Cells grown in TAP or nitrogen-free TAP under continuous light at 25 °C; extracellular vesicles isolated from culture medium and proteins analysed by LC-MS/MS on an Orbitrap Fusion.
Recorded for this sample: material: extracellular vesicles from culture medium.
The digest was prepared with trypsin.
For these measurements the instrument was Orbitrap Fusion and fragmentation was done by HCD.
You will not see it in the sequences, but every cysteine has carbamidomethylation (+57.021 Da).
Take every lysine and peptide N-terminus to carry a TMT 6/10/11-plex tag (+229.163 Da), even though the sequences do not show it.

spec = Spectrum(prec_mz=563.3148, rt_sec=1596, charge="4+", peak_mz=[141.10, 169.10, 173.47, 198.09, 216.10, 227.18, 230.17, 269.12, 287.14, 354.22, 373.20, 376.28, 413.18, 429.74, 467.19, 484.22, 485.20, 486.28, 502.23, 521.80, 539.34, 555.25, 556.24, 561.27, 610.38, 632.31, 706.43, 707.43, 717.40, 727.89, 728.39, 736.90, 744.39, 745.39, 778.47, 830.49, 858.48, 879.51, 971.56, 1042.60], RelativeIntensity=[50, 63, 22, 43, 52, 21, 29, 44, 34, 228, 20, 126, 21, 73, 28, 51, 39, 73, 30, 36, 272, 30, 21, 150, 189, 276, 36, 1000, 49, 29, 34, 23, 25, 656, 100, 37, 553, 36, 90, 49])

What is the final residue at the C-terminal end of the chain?
Lysine [K].

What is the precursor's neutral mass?
Neutral mass: 2249.230 Da; formula: (m/z − 1.00728) × 4.

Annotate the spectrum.
376.28 y1; 539.34 y2; 610.38 y3; 707.43 y4; 354.22 y4 2+; 778.47 y5; 879.51 y6; 561.27 b3; 632.31 b4; 745.39 b5; 858.48 b6; 971.56 b7; 1042.60 b8; 717.40 a5; 830.49 a6; 141.10 int. AP-CO; 169.10 int. AP; 198.09 int. NT-H2O; 216.10 int. NT; 227.18 int. LL; 269.12 int. ANT-H2O; 287.14 int. ANT; 230.17 whole tag

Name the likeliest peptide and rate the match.
DTN[Deamidated]ALLLAGSANTAPAYK
Conf.: 0.95

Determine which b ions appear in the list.
b3, b4, b5, b6, b7 and b8.